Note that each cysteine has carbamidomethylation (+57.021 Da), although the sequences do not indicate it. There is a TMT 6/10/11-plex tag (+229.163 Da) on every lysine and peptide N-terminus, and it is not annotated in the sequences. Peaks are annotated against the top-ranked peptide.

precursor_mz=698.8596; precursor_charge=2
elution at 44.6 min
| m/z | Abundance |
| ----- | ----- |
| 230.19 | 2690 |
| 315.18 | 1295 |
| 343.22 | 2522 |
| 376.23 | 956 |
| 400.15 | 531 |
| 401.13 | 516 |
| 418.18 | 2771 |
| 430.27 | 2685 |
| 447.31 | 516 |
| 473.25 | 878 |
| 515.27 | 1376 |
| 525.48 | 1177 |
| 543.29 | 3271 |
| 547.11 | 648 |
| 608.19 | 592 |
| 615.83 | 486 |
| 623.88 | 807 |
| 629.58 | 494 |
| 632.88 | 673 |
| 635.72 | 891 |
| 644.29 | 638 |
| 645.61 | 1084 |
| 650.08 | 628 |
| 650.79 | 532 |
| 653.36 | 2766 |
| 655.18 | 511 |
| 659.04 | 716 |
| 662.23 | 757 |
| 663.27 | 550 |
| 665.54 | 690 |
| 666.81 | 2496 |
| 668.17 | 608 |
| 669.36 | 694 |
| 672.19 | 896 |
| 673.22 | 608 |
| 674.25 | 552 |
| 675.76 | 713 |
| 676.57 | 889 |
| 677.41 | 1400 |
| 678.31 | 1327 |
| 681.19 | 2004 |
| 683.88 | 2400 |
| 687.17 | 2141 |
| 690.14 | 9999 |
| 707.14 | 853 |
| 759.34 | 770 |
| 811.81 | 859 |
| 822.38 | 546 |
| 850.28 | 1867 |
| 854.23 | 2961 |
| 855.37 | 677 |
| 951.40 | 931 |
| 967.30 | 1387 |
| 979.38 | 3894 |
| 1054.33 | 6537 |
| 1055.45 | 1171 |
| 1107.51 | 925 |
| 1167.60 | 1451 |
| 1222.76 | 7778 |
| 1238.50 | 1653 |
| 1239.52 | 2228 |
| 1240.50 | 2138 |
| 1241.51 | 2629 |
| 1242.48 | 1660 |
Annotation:
mz,ion
1222.76,b8
1054.33,y8
979.38,b6
543.29,b3
854.23,y6
418.18,y3
430.27,b2
343.22,b1
850.28,b5
967.30,y7
515.27,a3
315.18,a1
1055.45,y8 M+1
951.40,a6
1107.51,b7
672.19,b4-H2O
707.14,y5
855.37,y6 M+1
547.11,y4
822.38,a5
400.15,y3-H2O
Plausible peptides:
- LSIFCEQDR | 99%
Elemental formula: C57[13C]4H98N15[15N]O19S; Theoretical neutral mass: 1395.7019 Da; Precursor mass error: +1.9 ppm; Intensity explained: 44%; Cleavages seen: 8 of 8; Protein: Pleckstrin homology domain-containing family A member 7 (PLEKHA7, Q6IQ23); Taxon: Homo sapiens; Measured neutral mass: 1395.705 Da; Residues whose order the peaks leave open: none

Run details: The sample is from Homo sapiens. Proteolysis was carried out with trypsin. Precursors were fragmented using CID. The fragment scans are low resolution (about ±0.5 m/z).